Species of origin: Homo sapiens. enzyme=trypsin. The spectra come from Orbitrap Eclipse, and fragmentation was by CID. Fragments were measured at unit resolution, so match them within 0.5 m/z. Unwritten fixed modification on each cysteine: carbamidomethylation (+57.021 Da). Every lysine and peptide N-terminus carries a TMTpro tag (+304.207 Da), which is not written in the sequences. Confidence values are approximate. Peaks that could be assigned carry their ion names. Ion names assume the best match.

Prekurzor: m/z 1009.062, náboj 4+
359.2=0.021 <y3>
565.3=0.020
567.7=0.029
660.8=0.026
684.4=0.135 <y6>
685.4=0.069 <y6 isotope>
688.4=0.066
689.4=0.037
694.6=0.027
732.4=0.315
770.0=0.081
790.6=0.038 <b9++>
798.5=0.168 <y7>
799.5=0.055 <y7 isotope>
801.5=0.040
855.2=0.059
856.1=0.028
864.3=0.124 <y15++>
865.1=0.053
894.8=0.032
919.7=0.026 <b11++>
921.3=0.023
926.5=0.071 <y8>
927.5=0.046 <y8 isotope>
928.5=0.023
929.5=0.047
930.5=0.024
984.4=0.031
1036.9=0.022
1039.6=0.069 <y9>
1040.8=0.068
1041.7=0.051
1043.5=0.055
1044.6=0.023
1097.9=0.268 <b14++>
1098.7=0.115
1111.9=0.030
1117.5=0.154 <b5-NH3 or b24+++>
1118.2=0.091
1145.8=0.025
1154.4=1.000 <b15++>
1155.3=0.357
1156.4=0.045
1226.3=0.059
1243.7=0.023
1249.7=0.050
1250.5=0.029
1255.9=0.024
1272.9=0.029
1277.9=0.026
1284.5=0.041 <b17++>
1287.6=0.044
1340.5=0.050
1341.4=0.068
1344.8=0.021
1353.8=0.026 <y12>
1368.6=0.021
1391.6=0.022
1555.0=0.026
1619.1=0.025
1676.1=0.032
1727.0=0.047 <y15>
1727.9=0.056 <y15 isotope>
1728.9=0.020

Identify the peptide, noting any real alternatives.
KGQVLSVCVEEENIIPYITNVLQNPDLALR
Match probability: 99%
Not ruled out: n/a

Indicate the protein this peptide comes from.
Clathrin heavy chain 1 (CLTC, Q00610), residues 321 to 350.

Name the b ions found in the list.
b9, b11, b14, b15 and b17.